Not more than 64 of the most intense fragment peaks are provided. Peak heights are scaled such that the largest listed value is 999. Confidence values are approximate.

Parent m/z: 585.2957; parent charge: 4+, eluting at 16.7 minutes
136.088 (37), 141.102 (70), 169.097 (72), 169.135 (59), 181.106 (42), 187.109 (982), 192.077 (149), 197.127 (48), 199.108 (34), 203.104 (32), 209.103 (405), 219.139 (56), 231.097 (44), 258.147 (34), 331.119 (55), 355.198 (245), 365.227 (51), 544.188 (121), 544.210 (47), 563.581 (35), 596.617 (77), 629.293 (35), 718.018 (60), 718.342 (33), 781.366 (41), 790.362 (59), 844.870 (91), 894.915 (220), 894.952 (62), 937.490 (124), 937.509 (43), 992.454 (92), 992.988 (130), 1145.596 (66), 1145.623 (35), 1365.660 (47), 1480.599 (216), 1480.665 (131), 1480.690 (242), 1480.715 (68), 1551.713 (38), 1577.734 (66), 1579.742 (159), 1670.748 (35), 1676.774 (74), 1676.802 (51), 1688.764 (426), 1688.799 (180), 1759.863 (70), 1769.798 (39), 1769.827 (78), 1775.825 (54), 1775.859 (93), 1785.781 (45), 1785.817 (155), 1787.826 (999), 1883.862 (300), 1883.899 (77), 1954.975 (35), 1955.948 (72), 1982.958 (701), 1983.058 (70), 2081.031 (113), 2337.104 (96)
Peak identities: 169.10 [y2-H2O+]; 169.14 [int VP-CO]; 181.11 [a2+]; 187.11 [y2+]; 197.13 [int VP]; 209.10 [b2+]; 258.15 [y3+]; 355.20 [y4+]; 544.19 [int PDTDD]; 596.62 [b16+++]; 718.02 [b20+++]; 844.87 [b15++]; 1145.60 [b10+]; 1670.75 [b15-H2O+]; 1688.76 [b15+]; 1769.83 [b16-H2O+]; 1787.83 [b16+]; 2081.03 [b19+]
Candidate: AHPEGQLKFHPDTDDVPVPAPA
Assignment confidence: 90%
Other possibilities: nothing close
Mods: none; Explained intensity: 46%; Bond coverage: 7 of 21; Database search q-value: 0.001; Protein match: Nucleobindin-1 (NUCB1, Q02818); Position in protein: 414-435; Organism: Homo sapiens; Precursor neutral mass: 2337.154 Da; Order not fixed by the main ion series: A1-H2, P3-H10, P11-D15, P17-V18, P21-A22

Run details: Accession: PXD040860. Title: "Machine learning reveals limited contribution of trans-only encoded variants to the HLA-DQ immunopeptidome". Taxonomy: Homo sapiens. Which protease was used? None; the peptides were measured undigested. The instrument in this experiment was TripleTOF 5600.